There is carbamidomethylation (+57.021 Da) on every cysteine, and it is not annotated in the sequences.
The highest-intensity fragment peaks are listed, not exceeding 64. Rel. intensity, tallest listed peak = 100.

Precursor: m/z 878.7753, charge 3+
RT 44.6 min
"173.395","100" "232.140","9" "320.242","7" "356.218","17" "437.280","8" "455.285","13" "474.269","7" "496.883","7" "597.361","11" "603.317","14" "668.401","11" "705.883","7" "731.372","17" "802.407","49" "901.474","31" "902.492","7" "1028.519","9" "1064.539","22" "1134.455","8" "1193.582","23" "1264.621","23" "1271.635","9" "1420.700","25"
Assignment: EILVAAAGDGMSVGVAEYVAQEELGR
Conf.: 99%
Formula: C113H184N30O40S
Monoisotopic mass: 2633.3007 Da
Precursor mass error: +1.3 ppm
Share of listed intensity explained: 68%
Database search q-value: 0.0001
Protein match: Prolyl tripeptidyl peptidase (ptpA2, A0A0D8FVB9)
Residues: 154-179
Protein's organism: Ferrimicrobium acidiphilum
Precursor neutral mass: 2633.304 Da
Interpreted peaks:
| m/z | ion |
|---|---|
| 232.14 | y2 |
| 474.27 | y4 |
| 603.32 | y5 |
| 731.37 | y6 |
| 802.41 | y7 |
| 901.47 | y8 |
| 1064.54 | y9 |
| 1193.58 | y10 |
| 1264.62 | y11 |
| 1420.70 | y13 |
| 356.22 | b3 |
| 455.29 | b4 |
| 597.36 | b6 |
| 668.40 | b7 |
| 1028.52 | b11 |
| 1271.64 | b14 |
| 437.28 | b4-H2O |

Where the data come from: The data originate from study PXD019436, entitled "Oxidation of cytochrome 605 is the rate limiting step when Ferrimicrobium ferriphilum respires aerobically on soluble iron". The sample was obtained from Ferrimicrobium acidiphilum DSM 19497. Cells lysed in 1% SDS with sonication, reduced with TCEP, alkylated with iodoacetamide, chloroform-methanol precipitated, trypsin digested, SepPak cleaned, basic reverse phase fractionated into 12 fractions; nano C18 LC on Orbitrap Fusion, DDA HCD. Sample details: run type: fraction series; strain: DSM 19497; material: cells; fraction: basic reverse phase fraction 08. Proteolysis: trypsin. Data were collected with HCD fragmentation on Orbitrap Fusion.